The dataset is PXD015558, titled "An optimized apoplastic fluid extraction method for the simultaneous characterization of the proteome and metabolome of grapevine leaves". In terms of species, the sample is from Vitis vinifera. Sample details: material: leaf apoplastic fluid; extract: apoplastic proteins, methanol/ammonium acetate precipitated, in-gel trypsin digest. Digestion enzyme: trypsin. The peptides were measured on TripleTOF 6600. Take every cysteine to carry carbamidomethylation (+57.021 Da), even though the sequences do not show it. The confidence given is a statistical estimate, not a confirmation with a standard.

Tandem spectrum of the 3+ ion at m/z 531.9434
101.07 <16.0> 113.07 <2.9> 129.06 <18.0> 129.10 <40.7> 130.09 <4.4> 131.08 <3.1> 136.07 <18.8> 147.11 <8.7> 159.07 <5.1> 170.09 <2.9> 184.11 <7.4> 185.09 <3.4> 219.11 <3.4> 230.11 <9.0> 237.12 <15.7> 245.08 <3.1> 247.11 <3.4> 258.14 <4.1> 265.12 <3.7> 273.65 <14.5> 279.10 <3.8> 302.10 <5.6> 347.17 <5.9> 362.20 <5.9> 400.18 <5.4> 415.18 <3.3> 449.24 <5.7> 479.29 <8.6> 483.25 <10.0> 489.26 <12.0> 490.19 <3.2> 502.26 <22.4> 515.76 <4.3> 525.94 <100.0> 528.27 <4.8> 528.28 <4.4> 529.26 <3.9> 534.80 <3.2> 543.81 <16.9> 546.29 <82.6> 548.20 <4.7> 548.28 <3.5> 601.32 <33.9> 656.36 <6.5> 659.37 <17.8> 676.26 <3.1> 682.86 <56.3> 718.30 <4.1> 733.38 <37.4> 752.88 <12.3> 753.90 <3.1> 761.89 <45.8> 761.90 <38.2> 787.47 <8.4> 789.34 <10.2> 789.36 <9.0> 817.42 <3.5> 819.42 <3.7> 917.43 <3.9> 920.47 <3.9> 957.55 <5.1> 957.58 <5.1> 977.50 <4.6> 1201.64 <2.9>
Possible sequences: {"AGTYDEGLKIPSSQK": "99%"}
Chemical formula: C69H112N18O25; Calculated mass: 1592.8046 Da; Precursor error: +2.4 ppm; Matched intensity: 82%; Backbone bonds with an ion: 12 of 14; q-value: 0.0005; Precursor neutral mass: 1592.808 Da; Residues whose order the peaks leave open: G7-L8, S13-Q14
Peak labels: 101.07 -> a2, 129.06 -> b2, 129.10 -> y1-H2O, 130.09 -> y1-NH3, 131.08 -> internal-GT-CO, 136.07 -> imm Y, 147.11 -> y1, 159.07 -> internal-GT, 185.09 -> internal-PS, 230.11 -> b3, 237.12 -> internal-TY-CO, 245.08 -> internal-DE, 247.11 -> internal-TY-H2O, 258.14 -> y2-NH3, 265.12 -> internal-TY, 273.65 -> y5^2, 279.10 -> internal-YD, 302.10 -> internal-DEG, 362.20 -> y3, 400.18 -> internal-PSSQ, 415.18 -> internal-DEGL, 449.24 -> y4, 479.29 -> y9^2, 489.26 -> y13^3, 490.19 -> b5-H2O, 515.76 -> b10-H2O^2, 525.94 -> prec-H2O^3, 528.28 -> y5-H2O, 529.26 -> y5-NH3, 534.80 -> y10-H2O^2, 543.81 -> y10^2, 546.29 -> y5, 601.32 -> y11^2, 659.37 -> y6, 676.26 -> b7-H2O, 682.86 -> y12^2, 733.38 -> y13^2, 752.88 -> y14-H2O^2, 761.89 -> y14^2, 787.47 -> y7, 789.34 -> b8-H2O, 917.43 -> b9-H2O, 957.58 -> y9, 1201.64 -> y11